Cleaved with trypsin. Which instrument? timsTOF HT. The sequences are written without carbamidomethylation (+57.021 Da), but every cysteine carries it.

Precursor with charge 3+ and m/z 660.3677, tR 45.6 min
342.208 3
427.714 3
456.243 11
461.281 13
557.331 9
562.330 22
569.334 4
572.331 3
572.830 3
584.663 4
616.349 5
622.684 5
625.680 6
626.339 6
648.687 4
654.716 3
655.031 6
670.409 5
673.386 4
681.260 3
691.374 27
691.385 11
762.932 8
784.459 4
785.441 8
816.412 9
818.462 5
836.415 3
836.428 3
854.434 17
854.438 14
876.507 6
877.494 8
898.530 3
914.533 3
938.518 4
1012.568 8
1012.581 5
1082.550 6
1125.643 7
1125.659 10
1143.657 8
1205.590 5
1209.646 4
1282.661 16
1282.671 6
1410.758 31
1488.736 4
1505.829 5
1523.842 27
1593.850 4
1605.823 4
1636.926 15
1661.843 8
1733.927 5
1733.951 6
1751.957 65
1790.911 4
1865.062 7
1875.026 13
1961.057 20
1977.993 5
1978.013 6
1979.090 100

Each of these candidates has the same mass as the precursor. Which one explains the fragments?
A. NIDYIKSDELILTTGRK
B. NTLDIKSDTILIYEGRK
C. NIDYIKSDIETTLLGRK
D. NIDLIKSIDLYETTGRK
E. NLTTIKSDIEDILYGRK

D (NIDLIKSIDLYETTGRK). Totals of matched b and y ions: 5 for A, 1 for B, 3 for C, 16 for D and 2 for E.

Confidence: 0.99
Peak labels: 1979.090 = precursor; 1751.957 = y15; 1410.758 = y12; 691.374 = y6; 1523.842 = y13; 562.330 = y5; 1282.661 = y11; 1636.926 = y14; 854.438 = y7; 461.281 = y4; 456.243 = b4; 1125.659 = b10; 1012.568 = b9; 1865.062 = y16; 1733.951 = y15-H2O; 1082.550 = y9; 1505.829 = y13-H2O; 569.334 = b5; 784.459 = b7; 836.428 = y7-H2O